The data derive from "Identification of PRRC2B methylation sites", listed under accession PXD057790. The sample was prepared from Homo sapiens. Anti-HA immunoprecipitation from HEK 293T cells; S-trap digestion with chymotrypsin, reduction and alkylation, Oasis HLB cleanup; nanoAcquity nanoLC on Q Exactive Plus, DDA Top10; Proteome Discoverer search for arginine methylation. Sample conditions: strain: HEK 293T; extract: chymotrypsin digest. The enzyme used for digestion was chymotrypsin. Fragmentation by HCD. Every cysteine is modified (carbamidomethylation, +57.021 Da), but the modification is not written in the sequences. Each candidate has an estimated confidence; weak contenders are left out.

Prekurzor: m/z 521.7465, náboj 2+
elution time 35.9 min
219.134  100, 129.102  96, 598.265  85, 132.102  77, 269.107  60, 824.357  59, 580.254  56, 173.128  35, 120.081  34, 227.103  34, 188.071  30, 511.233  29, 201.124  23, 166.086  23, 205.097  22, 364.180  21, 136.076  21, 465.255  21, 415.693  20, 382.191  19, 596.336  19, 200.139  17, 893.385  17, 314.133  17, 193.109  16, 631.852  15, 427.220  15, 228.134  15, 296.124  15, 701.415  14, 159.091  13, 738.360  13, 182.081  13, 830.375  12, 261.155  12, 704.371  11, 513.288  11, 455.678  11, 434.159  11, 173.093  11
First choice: HMLESPESL (0.99)
Modified residues: none | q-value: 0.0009 | Precursor neutral mass: 1041.478 Da | Order not fixed by the main ion series: H1-M2, P6-E7
Identified fragments:
m/z 132.102: y1+
m/z 219.134: y2+
m/z 269.107: b2+
m/z 382.191: b3+
m/z 511.233: b4+
m/z 598.265: b5+
m/z 824.357: b7+
m/z 201.124: y2-H2O+
m/z 427.220: y4-H2O+
m/z 364.180: b3-H2O+
m/z 580.254: b5-H2O+
m/z 893.385: b8-H2O+
m/z 227.103: internal PE
m/z 296.124: internal ESP-H2O
m/z 314.133: internal ESP